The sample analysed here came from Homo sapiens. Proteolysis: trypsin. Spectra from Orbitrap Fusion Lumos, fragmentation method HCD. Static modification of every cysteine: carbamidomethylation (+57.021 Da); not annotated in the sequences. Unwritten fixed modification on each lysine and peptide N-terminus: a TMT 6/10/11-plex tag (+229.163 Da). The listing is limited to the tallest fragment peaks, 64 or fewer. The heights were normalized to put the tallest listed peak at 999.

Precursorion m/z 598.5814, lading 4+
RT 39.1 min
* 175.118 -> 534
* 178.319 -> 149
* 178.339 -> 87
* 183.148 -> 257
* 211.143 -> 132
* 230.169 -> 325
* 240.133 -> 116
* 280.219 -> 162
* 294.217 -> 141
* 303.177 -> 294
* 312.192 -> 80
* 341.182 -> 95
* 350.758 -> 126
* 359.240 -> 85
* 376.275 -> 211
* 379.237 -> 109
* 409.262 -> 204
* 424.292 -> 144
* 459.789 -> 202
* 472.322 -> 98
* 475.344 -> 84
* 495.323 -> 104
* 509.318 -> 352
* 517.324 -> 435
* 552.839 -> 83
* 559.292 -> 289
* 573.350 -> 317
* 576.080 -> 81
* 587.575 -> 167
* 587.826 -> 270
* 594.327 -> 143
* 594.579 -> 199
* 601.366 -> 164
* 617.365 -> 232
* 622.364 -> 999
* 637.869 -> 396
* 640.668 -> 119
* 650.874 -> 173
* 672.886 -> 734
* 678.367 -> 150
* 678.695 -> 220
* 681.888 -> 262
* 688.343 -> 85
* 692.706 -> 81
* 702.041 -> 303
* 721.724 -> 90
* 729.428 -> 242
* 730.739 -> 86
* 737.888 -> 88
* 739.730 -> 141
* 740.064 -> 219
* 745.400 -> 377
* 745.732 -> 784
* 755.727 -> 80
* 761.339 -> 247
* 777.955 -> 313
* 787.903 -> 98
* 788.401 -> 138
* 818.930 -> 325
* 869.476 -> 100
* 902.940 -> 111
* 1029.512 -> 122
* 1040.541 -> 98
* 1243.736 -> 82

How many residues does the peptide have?
16 amino acid residues.

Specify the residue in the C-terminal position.
R, arginine.

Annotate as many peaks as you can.
175.118	y1
637.869	b7(2+)
509.318	b5(2+)
230.169	tag ion
573.350	b6(2+)
702.041	b14(3+)
559.292	y9(2+)
678.695	b13(3+) isotope
740.064	b15(3+) isotope
409.262	b3(2+)
459.789	b4(2+)
594.579	p-NH3(4+) isotope
601.366	y5
678.367	b13(3+)
594.327	p-NH3(4+)
294.217	b1(2+)
739.730	b15(3+)
788.401	y13(2+) isotope
1029.512	y8-NH3
640.668	b12(3+)
902.940	y15(2+)
379.237	y6(2+)
869.476	y7-NH3
787.903	y13(2+)
472.322	y4
359.240	y3

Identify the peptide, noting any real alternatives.
1. KTETVQEACERELALR [very high, 99%]

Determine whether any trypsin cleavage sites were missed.
Cleavage did not occur after K1 and R11; the total is 2.

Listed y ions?
y1, y3, y4, y5, y6, y9, y13 and y15.

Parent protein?
DNA fragmentation factor subunit alpha (DFFA, O00273), residues 281 to 296.

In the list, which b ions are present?
b1, b3, b4, b5, b6, b7, b12, b13, b14 and b15.